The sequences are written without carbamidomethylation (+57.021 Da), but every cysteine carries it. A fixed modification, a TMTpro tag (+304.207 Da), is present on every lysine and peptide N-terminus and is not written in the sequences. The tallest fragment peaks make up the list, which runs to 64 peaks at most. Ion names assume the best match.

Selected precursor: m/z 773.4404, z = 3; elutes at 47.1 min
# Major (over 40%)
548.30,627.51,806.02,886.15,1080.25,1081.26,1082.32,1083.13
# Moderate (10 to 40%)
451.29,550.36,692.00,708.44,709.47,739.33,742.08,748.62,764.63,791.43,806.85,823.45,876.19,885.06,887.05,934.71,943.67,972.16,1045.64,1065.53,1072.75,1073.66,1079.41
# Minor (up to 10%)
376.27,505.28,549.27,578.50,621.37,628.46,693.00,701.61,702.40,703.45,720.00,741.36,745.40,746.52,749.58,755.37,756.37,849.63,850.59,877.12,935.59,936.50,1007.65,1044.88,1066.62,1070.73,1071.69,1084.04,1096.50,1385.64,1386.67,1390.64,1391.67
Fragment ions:
376.27: b1
451.29: y1
548.30: b3
549.27: b3+i
550.36: y2
621.37: y3
627.51: b7^2
692.00: b8^2
708.44: y4
709.47: y4+i
748.62: b9^2
806.02: b10^2
823.45: y5
849.63: b11^2
850.59: y10^2
885.06: b12^2
886.15: y11^2
934.71: b13^2
943.67: y12^2
972.16: y13^2
1065.53: y7
1066.62: y7+i
Best candidate: AGN[Deamidated]ASKDEIDSAVK
How sure: firm
Calculated mass: 2317.2947 Da
Precursor error: +2.0 ppm
Backbone bonds with an ion: 11 of 13
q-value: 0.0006
Source protein: Tryptophan--tRNA ligase, cytoplasmic (WARS1, P23381)
Position in protein: 28-41
Stretches of unproven order: S5-D7

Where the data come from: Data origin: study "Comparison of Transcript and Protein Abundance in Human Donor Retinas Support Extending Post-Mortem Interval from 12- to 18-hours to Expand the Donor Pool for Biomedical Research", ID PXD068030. Source organism: Homo sapiens. The sample: material: retina (macular punch inferior to fovea); mixed in multiplex: post-mortem interval 12 h and 18 h, 7 donors; fraction: high pH fraction 22% acetonitrile. Peptides were produced with trypsin as the protease. These are CID spectra acquired on Orbitrap Eclipse. Expect fragment mass errors of up to 0.5 m/z.